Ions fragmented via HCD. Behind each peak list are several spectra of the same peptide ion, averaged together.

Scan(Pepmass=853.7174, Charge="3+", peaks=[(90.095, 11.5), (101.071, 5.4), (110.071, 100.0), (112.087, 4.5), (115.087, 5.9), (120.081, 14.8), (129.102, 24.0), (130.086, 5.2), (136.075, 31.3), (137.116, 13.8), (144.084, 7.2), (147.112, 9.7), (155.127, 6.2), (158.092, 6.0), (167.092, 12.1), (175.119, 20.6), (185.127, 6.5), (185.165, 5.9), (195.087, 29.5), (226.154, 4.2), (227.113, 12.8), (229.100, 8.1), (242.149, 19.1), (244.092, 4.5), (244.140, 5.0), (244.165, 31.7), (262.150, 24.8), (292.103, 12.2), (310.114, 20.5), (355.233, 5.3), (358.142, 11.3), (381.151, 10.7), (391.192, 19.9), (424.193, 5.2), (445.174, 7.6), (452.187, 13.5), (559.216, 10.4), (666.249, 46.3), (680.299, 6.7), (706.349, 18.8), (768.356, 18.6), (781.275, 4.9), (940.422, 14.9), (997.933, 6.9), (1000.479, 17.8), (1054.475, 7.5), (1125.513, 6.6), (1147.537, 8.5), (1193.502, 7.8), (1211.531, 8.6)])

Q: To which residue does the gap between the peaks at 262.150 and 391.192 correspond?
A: With a residue mass of 129.043, glutamate (E) matches the gap of 129.042.

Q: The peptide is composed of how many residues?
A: It contains 25 residues.

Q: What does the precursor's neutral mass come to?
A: Computed: 2558.130 Da. Method: (m/z − 1.00728) × 3.

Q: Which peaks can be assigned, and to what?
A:
175.12,y1
262.15,y2
391.19,y3
666.25,y6
781.28,y7
1193.50,y11
768.36,y14^2+
940.42,y18^2+
997.93,y19^2+
1054.48,y20^2+
1125.51,y22^2+
1211.53,y24^2+
195.09,b2
310.11,b3
381.15,b4
452.19,b5
680.30,b7
158.09,y1-NH3
244.14,y2-H2O
292.10,b3-H2O
167.09,a2
424.19,a5
185.13,internal-AL
244.09,internal-GDA
110.07,immonium H
112.09,immonium R-NH3

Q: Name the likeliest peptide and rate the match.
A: HGDAALDAASDSVRPLTTN[+0.9840]GCDESR
P(correct): 0.99

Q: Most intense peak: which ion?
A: The peak at m/z 110.071 is the ion immonium H, which here means the immonium ion of histidine.

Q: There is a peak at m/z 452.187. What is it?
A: The m/z 452.187 peak is b5, meaning the first 5 residues (HGDAA), charge 1+.